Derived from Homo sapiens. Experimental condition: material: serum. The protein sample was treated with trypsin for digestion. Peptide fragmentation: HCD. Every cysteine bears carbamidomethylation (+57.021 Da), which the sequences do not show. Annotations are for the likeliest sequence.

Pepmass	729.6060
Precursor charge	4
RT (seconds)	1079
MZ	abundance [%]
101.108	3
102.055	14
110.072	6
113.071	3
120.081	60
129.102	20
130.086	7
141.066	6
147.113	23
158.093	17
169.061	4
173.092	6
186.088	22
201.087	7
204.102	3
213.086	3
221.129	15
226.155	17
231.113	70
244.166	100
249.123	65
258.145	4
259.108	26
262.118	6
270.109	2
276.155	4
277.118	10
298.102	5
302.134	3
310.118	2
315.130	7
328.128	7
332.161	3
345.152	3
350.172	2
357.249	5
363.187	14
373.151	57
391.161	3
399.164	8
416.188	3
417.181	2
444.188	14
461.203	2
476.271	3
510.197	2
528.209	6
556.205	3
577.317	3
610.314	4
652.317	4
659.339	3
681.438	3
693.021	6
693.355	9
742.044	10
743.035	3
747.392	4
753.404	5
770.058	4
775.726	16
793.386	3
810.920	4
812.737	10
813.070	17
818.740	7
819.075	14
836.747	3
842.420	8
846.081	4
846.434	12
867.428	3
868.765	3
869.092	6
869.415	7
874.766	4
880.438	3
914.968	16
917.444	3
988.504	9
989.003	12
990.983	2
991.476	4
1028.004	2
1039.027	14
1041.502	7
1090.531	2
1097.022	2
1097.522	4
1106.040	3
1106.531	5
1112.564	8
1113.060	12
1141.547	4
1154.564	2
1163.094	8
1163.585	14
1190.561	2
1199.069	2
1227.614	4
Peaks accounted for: 147.113 [y1], 753.404 [y12 2+], 810.920 [y13 2+], 846.434 [y14 2+], 914.968 [y15 2+], 610.314 [y15 3+], 988.504 [y16 2+], 659.339 [y16 3+], 1039.027 [y17 2+], 693.021 [y17 3+], 1112.564 [y18 2+], 742.044 [y18 3+], 1163.094 [y19 2+], 775.726 [y19 3+], 1227.614 [y20 2+], 818.740 [y20 3+], 842.420 [y21 3+], 880.438 [y22 3+], 277.118 [b2], 391.161 [b3], 129.102 [y1-H2O], 130.086 [y1-NH3], 1154.564 [y19-NH3 2+], 259.108 [b2-H2O], 373.151 [b3-H2O], 444.188 [b4-H2O], 102.055 [a1], 249.123 [a2], 158.093 [internal NA-CO], 173.092 [internal AE-CO], 186.088 [internal NA], 201.087 [internal AE], 258.145 [internal EK], 262.118 [internal FN], 302.134 [internal AET], 315.130 [internal NAE], 332.161 [internal TFT-H2O], 350.172 [internal TFT], 101.108 [immonium K], 110.072 [immonium H], 120.081 [immonium F], 693.355 [y17 3+ isotope], 819.075 [y20 3+ isotope], 989.003 [y16 2+ isotope], 1113.060 [y18 2+ isotope], 1163.585 [y19 2+ isotope]
Possible peptides: {"EFNAETFTFHADICTLSEKERQ[+0.9840]IK": "high, 98%"}
Molecular formula: C128H195N33O43S; Theoretical neutral mass: 2914.3807 Da; Error: +4.9 ppm; Bond coverage: 12 of 23; Source protein: Albumin (ALB, P02768); Protein positions: 525-548; Taxon: Homo sapiens; Order not shown by the fragments: E1-F2, I13-I23